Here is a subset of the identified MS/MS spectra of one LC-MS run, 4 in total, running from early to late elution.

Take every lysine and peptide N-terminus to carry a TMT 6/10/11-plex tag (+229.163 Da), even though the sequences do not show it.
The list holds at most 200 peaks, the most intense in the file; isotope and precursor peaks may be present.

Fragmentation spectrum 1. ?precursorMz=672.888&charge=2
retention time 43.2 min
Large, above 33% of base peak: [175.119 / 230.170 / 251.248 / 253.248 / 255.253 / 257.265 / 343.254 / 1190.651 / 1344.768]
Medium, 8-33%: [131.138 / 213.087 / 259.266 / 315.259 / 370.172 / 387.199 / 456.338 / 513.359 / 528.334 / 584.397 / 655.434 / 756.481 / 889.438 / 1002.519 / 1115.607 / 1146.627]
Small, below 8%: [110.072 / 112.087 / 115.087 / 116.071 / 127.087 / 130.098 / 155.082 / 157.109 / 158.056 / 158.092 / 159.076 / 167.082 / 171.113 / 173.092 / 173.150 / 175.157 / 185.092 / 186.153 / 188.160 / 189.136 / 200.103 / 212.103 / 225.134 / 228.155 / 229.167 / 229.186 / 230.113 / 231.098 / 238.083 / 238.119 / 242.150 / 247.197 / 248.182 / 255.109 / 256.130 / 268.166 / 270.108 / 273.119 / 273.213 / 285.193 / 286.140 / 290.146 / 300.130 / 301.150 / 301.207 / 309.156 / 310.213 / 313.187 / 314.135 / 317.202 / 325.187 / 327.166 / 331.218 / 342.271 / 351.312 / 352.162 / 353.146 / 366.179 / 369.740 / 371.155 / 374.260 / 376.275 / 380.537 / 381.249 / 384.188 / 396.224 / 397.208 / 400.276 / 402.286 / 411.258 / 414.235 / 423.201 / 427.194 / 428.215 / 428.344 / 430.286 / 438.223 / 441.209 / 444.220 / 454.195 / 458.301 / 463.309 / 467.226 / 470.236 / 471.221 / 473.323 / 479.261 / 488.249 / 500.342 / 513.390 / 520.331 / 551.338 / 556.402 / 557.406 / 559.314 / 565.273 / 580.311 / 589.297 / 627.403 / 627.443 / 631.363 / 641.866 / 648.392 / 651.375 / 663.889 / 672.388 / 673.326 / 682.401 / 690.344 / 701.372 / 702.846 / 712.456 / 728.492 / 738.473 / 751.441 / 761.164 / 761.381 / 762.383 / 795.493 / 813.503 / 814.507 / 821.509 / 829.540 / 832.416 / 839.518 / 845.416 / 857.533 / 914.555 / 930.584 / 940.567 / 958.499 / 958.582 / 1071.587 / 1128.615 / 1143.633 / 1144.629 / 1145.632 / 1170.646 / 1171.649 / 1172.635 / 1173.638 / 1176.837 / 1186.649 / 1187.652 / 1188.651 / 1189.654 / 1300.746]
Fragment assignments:
  175.12 y1
  290.15 y2
  387.20 y3
  488.25 y4
  589.30 y5
  690.34 y6
  761.38 y7
  832.42 y8
  889.44 y9
  1002.52 y10
  343.25 b1
  456.34 b2
  513.36 b3
  584.40 b4
  655.43 b5
  756.48 b6
  857.53 b7
  958.58 b8
  1170.65 b10
  157.11 y1-H2O
  158.09 y1-NH3
  273.12 y2-NH3
  370.17 y3-NH3
  470.24 y4-H2O
  471.22 y4-NH3
  738.47 b6-H2O
  839.52 b7-H2O
  940.57 b8-H2O
  315.26 a1
  428.34 a2
  556.40 a4
  627.44 a5
  728.49 a6
  829.54 a7
  930.58 a8
  663.89 precursor-H2O++
  1344.77 precursor
  200.10 internal GAA
  242.15 internal LGA
  301.15 internal GAAT
  313.19 internal LGAA
  314.14 internal TPD
  112.09 immonium R-NH3
  230.17 whole tag
  131.14 reporter
  557.41 a4 isotope
  762.38 y7 isotope
  1171.65 b10 isotope
Possible sequences:
* LLGAATTTPDR (high)
Monoisotopic mass: 1343.7612 Da
Share of listed intensity explained: 45%
Backbone bonds with an ion: 10 of 10

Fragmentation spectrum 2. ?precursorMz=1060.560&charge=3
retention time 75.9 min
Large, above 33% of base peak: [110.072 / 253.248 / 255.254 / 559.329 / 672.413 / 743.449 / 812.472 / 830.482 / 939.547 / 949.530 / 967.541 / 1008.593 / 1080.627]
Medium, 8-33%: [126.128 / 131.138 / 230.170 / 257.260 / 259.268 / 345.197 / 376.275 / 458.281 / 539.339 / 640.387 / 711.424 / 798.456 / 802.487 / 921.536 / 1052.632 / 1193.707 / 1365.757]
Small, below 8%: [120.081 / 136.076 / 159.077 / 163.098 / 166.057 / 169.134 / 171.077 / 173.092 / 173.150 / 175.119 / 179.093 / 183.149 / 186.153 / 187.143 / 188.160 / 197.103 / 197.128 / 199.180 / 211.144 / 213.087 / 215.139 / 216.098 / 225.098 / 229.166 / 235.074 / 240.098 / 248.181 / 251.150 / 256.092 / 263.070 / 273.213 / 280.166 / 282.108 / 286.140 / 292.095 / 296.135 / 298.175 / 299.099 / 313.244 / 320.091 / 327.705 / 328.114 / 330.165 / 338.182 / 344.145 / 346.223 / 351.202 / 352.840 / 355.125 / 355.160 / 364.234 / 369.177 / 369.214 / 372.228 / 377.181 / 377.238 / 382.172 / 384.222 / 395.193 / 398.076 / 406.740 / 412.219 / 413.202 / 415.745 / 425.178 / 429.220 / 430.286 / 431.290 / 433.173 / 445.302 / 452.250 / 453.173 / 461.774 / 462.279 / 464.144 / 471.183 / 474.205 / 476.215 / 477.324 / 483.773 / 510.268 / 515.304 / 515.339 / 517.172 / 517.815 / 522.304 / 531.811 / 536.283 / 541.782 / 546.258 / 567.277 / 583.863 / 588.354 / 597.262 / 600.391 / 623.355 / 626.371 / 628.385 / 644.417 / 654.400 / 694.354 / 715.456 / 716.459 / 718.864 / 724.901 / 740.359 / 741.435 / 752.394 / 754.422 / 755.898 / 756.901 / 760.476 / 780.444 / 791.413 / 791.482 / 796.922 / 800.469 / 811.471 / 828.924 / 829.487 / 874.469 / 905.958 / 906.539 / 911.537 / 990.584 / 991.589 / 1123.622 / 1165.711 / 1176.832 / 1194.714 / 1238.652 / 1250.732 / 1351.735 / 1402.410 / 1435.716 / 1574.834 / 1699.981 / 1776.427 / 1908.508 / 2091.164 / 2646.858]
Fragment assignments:
  376.28 y1
  539.34 y2
  640.39 y3
  711.42 y4
  798.46 y5
  911.54 y6
  1008.59 y7
  1123.62 y8
  1238.65 y9
  1351.74 y10
  345.20 b1
  458.28 b2
  559.33 b3
  672.41 b4
  743.45 b5
  830.48 b6
  967.54 b7
  1080.63 b8
  1193.71 b9
  1250.73 b10
  1365.76 b11
  828.92 b14++
  623.36 y3-NH3
  780.44 y5-H2O
  990.58 y7-H2O
  654.40 b4-H2O
  812.47 b6-H2O
  949.53 b7-H2O
  531.81 b8-H2O++
  588.35 b9-H2O++
  791.41 b13-H2O++
  905.96 b16-H2O++
  430.29 a2
  644.42 a4
  715.46 a5
  802.49 a6
  939.55 a7
  1052.63 a8
  1165.71 a9
  159.08 internal AS
  173.09 internal AT
  183.15 internal PL-CO
  187.14 internal IT-CO
  197.10 internal SH-CO
  197.13 internal IT-H2O
  211.14 internal PL
  213.09 internal DP
  215.14 internal IT
  216.10 internal SGA
  225.10 internal SH
  235.07 internal M(+15.99)S
  251.15 internal HL
  263.07 internal DM(+15.99)
  280.17 internal PLS-H2O
  286.14 internal IGD
  292.10 internal M(+15.99)SG
  296.14 internal ASH
  298.18 internal PLS
  320.09 internal GDM(+15.99)
  328.11 internal DDP
  330.17 internal TID
  338.18 internal SHL
  344.15 internal IDD
  364.23 internal HLI
  369.21 internal PLSA
  413.20 internal DPLS
  433.17 internal IGDM(+15.99)
  110.07 immonium H
  136.08 immonium Y
  230.17 whole tag
  126.13 reporter
  131.14 reporter
  431.29 a2 isotope
  716.46 a5 isotope
  991.59 y7-H2O isotope
  1194.71 b9 isotope
Possible sequences:
* DITLASHLIGDM(+15.99)SGATIDDPLSATYK (high)
Monoisotopic mass: 3178.6473 Da
Share of listed intensity explained: 78%
Backbone bonds with an ion: 22 of 25
From protein: Poly [ADP-ribose] polymerase (KIW84_074439, A0A9D4VTX5)
Species: Pisum sativum

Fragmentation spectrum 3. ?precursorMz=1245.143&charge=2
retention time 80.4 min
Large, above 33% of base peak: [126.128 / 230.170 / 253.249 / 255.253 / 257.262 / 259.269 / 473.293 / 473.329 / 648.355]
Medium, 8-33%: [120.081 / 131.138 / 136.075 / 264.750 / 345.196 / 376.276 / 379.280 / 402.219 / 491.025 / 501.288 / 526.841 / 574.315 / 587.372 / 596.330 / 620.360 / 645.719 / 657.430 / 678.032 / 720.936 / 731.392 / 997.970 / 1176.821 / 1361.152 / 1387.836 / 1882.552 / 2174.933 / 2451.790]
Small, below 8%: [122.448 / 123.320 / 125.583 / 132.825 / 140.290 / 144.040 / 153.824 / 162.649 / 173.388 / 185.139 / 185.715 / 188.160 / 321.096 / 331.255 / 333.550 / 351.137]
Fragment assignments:
  376.28 y1
  473.33 y2
  587.37 y3
  345.20 b1
  402.22 b2
  501.29 b3
  648.36 b4
  731.39 b5-CH4SO
  473.29 a3
  620.36 a4
  120.08 immonium F
  136.08 immonium Y
  230.17 whole tag
  126.13 reporter
  131.14 reporter
Possible sequences:
* DGVFM(+15.99)YFEDNAGVIVNPK (fairly high)
Monoisotopic mass: 2488.2714 Da
Share of listed intensity explained: 43%
Backbone bonds with an ion: 7 of 17
From protein: 60S ribosomal protein L23A (KIW84_031938, A0A9D4W3X7)
Species: Pisum sativum

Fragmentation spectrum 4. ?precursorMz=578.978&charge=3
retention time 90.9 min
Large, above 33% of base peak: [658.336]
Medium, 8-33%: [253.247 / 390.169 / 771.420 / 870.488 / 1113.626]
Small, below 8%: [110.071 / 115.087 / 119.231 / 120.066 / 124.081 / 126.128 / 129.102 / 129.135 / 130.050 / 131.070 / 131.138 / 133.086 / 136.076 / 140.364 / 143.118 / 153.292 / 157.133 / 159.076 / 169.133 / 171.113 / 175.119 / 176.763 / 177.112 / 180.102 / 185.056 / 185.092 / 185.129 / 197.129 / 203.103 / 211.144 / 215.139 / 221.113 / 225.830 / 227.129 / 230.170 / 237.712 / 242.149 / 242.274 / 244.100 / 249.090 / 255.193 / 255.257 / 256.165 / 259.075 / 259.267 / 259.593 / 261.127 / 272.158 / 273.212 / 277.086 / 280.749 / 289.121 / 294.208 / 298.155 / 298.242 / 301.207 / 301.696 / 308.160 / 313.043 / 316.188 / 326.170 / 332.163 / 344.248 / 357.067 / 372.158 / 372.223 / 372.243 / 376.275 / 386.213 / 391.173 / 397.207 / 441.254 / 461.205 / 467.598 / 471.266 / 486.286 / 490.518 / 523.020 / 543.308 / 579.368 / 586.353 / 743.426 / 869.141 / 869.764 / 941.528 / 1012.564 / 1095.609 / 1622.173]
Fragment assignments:
  120.07 y1
  221.11 y2
  301.21 b1
  372.24 b2
  486.29 b3
  543.31 b4
  658.34 b5
  771.42 b6
  870.49 b7
  941.53 b8
  1012.56 b9
  203.10 y2-H2O
  316.19 y3-H2O
  273.21 a1
  344.25 a2
  743.43 a6
  143.12 internal VA-CO
  157.13 internal AI-CO
  171.11 internal VA
  185.13 internal AI
  197.13 internal LT-H2O
  215.14 internal LT
  242.15 internal VAA
  249.09 internal M(+15.99)E-CO
  256.17 internal AAI
  259.08 internal M(+15.99)E-H2O
  261.13 internal IM(+15.99)
  277.09 internal M(+15.99)E
  332.16 internal AIM(+15.99)
  372.16 internal IM(+15.99)E-H2O
  390.17 internal IM(+15.99)E
  461.21 internal AIM(+15.99)E
  230.17 whole tag
  126.13 reporter
  129.14 reporter
  131.14 reporter
  391.17 internal IM(+15.99)E isotope
Possible sequences:
* AANGDIVAAIM(+15.99)ELTT (high)
Monoisotopic mass: 1733.9072 Da
Share of listed intensity explained: 68%
Backbone bonds with an ion: 11 of 14
From protein: NAC-A/B domain-containing protein (KIW84_032764, A0A9D4XU61)
Species: Pisum sativum

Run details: The biological material was derived from Lathyrus oleraceus subsp. oleraceus. Sample details: material: seed protein isolate. The proteins had been digested by trypsin. The peptides were measured on Q Exactive.